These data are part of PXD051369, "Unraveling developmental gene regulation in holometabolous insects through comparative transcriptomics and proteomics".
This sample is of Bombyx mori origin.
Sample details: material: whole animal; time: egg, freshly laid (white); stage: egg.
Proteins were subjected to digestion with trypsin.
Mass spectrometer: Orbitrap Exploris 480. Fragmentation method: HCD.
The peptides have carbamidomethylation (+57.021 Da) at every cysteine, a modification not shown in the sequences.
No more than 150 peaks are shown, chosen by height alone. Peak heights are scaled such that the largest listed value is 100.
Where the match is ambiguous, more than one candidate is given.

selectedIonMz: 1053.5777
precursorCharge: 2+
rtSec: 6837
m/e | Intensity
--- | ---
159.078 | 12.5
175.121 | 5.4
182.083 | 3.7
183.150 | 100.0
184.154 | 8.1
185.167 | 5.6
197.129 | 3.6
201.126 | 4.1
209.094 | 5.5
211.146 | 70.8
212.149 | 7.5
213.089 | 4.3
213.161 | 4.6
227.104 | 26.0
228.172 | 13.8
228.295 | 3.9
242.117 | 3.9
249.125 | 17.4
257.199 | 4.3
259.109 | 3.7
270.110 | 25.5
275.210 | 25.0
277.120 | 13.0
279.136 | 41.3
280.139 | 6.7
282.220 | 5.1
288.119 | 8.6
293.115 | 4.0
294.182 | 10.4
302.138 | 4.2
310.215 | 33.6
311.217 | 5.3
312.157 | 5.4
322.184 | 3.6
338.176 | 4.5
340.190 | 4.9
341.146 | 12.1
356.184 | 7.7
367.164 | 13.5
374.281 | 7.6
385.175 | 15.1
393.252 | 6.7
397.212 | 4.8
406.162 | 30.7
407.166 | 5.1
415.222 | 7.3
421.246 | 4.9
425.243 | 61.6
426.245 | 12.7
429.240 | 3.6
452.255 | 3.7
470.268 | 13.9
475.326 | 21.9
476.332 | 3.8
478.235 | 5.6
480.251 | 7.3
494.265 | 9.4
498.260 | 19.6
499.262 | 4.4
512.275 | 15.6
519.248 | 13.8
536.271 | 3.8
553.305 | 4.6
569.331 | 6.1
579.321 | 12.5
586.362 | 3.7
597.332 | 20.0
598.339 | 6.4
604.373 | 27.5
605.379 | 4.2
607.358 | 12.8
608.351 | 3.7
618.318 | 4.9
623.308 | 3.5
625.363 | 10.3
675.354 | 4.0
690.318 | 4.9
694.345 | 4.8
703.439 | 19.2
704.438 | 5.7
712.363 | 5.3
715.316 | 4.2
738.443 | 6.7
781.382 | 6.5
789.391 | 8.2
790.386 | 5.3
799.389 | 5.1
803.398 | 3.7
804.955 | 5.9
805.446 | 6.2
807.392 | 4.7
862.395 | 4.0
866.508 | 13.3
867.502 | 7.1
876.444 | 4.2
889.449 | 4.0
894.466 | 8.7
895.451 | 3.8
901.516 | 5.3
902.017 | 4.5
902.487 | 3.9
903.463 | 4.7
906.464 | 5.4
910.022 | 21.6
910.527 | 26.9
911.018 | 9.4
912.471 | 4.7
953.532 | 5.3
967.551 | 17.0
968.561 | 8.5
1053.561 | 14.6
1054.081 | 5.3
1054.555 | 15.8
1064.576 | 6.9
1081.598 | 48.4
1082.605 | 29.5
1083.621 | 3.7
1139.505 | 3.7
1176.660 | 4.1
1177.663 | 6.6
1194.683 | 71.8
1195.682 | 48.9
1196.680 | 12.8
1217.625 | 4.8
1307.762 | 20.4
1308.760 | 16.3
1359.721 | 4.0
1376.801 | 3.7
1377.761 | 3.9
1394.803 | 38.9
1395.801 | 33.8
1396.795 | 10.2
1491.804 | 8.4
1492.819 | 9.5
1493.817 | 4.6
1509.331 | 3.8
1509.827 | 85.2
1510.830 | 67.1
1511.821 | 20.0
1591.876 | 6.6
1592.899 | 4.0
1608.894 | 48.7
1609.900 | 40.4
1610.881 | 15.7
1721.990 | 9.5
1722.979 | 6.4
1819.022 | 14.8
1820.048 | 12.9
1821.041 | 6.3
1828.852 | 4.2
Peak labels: y2 +KK (275.21), y3 +V (374.28), y4 +T (475.33), y5 +E (604.37), y6 +V (703.44), y7 +Y (866.51), y8 +T (967.55), y9 +N (1081.60), y10 +I (1194.68), y11 +I (1307.76), y12 +S (1394.80), y13 +D (1509.83), y14 +V (1608.89), y14^2 (804.96), y15 +I (1721.99), y16 +P (1819.02), y16^2 (910.02), b2 +GT (159.08), b3 +E (288.12), b4 +P (385.18), b5 +I (498.26), b6 +V (597.33), b7 +D (712.36), b8 +S (799.39), b9 +I (912.47), y2-H2O (257.20), y5-H2O (586.36), y9-NH3 (1064.58), y10-H2O (1176.66), y10-NH3 (1177.66), y12-H2O (1376.80), y12-NH3 (1377.76), y13-H2O (1491.80), y13-NH3 (1492.82), y14-NH3 (1591.88), y16-NH3^2 (901.52), b3-H2O (270.11), b4-H2O (367.16), b5-H2O (480.25), b6-H2O (579.32), b7-H2O (694.35), b8-H2O (781.38), b9-H2O (894.47), a5 (470.27), a6 (569.33), internal PI-CO (183.15), internal IV-CO (185.17), internal SI (201.13), internal EP-H2O (209.09), internal PI (211.15), internal IV (213.16), internal EP (227.10), internal VK (228.17), internal VDS (302.14), internal PIV (310.22), internal EPI (340.19), internal IVDS (415.22), internal PIVD (425.24), internal DSII (429.24), internal NTYV (478.24), internal PIVDS (512.28), internal PIVDSI (625.36), internal PI-CO M+1 (184.15), internal PI M+1 (212.15), internal PIV M+1 (311.22), internal PIVD M+1 (426.25), y4 M+1 (476.33), b5 M+1 (499.26), b6 M+1 (598.34), y5 M+1 (605.38), y6 M+1 (704.44), y16-NH3^2 M+1 (902.02), y16^2 M+1 (910.53), y8 M+1 (968.56), y9 M+1 (1082.61), y10 M+1 (1195.68), y10 M+2 (1196.68), y11 M+1 (1308.76), y12 M+1 (1395.80), y12 M+2 (1396.80), y13-NH3 M+1 (1493.82), y13 M+1 (1510.83), y13 M+2 (1511.82), y14 M+1 (1609.90)
Suggested sequence: GTEPIVDSIINTYVETVKK
Confidence: 99%
Next best: none found
Molecular formula: C94H156N22O32
Precursor error: +7.2 ppm
Explained intensity: 76%
Bonds covered: 16 of 18
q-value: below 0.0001
Observed mass: 2105.141 Da
Order not fixed by the main ion series: G1-T2